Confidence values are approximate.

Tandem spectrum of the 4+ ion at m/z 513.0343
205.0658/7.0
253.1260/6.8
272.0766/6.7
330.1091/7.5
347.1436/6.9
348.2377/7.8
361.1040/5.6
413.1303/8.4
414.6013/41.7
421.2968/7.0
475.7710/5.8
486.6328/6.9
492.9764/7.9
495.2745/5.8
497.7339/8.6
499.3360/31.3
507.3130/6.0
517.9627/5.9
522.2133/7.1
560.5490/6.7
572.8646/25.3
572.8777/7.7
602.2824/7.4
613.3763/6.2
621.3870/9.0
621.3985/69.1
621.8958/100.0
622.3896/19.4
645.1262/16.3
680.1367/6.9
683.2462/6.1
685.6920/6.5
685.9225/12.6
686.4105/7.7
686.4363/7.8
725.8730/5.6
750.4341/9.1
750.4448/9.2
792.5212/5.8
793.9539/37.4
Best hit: SVEFSEEPFGVIVRRKLG
Match probability: 0.90
Close rivals: none
Modifications: none | Formula: C93H149N25O27 | Precursor mass error: +1.3 ppm | Matched intensity: 59% | Backbone bonds with an ion: 7 of 17 | Protein match: Lysosomal alpha-glucosidase (Gaa, P70699) | Position in protein: 210-227 | Precursor neutral mass: 2048.108 Da | Stretches of unproven order: S1-F4, G10-V11, I12-G18
Assigned peaks:
- 621.90: y11++ 13C
- 621.40: y11++
- 414.60: y11+++
- 793.95: y14++
- 499.34: y9++
- 572.86: y10++
- 685.92: y12++
- 750.43: y13++
- 421.30: y7++
- 613.38: internal PFGVIV

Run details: Species of origin: Mus musculus. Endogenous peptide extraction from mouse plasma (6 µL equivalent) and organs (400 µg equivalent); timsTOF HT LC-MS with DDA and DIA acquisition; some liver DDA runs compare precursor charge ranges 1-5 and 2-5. Recorded for this sample: material: muscle; extract: endogenous peptide extract. Enzyme field: none; sample not digested. The data come from timsTOF HT.